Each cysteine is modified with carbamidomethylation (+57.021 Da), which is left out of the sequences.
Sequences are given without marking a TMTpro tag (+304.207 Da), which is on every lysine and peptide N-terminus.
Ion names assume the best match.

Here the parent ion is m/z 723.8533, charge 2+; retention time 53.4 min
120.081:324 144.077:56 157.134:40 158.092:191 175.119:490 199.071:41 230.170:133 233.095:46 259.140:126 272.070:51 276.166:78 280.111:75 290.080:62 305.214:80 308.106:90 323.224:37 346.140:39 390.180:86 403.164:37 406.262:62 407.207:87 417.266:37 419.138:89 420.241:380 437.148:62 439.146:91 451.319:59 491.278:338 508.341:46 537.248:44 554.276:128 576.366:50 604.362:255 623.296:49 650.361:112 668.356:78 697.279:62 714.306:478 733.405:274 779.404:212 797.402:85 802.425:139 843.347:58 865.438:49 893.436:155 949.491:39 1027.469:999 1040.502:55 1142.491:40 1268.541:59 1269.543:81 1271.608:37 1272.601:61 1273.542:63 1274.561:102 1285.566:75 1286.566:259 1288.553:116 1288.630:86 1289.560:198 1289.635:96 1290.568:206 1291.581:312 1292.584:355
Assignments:
120.081: Imm-F
158.092: y1-17
175.119: y1
233.095: int(MT)
259.140: y2-17
272.070: int(EC-18)
276.166: y2
280.111: int(CF-28)
290.080: int(EC)
305.214: tag ion
308.106: int(CF)
390.180: y3-17
403.164: int(IEC)
407.207: y3
419.138: int(ECF-18)
420.241: b1
437.148: int(ECF)
439.146: int(CFM)
491.278: b2
537.248: y4-17
554.276: y4
576.366: a3
604.362: b3
697.279: y5-17
714.306: y5
733.405: b4
843.347: y6
865.438: a5
893.436: b5
1027.469: y8
1040.502: b6
1272.601: b8
Best match: DAIECFMTR (very high, 99%)
Matched intensity: 62%
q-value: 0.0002
Protein: Alpha/beta hydrolase domain-containing protein 17B (Abhd17b, Q6AY17)
Location: 64-72
Protein's organism: Rattus norvegicus
Order not fixed by the main ion series: none

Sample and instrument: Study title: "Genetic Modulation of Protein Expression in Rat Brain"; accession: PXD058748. Sample from Rattus norvegicus. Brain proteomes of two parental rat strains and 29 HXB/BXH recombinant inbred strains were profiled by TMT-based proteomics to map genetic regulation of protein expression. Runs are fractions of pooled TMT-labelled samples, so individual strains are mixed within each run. Experimental condition: material: whole brain. Enzyme used for proteolysis: trypsin. Fragmentation was carried out by HCD, with Orbitrap Fusion as the instrument.